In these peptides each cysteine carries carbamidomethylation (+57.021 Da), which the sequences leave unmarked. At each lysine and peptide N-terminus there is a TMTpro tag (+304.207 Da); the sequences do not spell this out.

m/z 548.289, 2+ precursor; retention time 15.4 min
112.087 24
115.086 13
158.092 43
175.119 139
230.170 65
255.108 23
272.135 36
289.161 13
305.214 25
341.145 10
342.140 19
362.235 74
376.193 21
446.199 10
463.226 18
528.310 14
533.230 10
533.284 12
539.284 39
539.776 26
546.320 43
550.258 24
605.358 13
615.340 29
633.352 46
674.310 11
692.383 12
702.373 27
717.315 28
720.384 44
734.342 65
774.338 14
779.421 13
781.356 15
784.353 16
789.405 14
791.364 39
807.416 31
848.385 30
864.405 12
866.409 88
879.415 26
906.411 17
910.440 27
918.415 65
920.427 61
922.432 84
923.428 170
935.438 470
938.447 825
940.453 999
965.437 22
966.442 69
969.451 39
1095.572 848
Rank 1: GPSSSSNR
Estimated probability: 99%
Explained intensity: 35% | Order taken from the database: P2-S3
Fragment assignments:
y1 +R 175.119
y2 +N 289.161
y3 +S 376.193
y4 +S 463.226
y5 +S 550.258
y7 +PS 734.342
b1 +G 362.235
b3 +PS 546.320
b4 +S 633.352
b5 +S 720.384
b6 +S 807.416
y1-17 158.092
y2-17 272.135
y4-17 446.199
y5-17 533.230
y7-17 717.315
b3-18 528.310
b4-18 615.340
b5-18 702.373
b6-18 789.405
a4 605.358
a6 779.421
precursor-18^2+ 539.284
precursor-17^2+ 539.776
precursor 1095.572
imm. R-17 112.087
whole tag 305.214

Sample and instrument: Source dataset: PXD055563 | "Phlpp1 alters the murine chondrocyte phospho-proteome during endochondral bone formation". Sample origin: Mus musculus. The sample: material: chondrocytes; extract: total protein (unenriched); fraction: 05. Digested with trypsin. Mass spectrometer used: Orbitrap Fusion Lumos.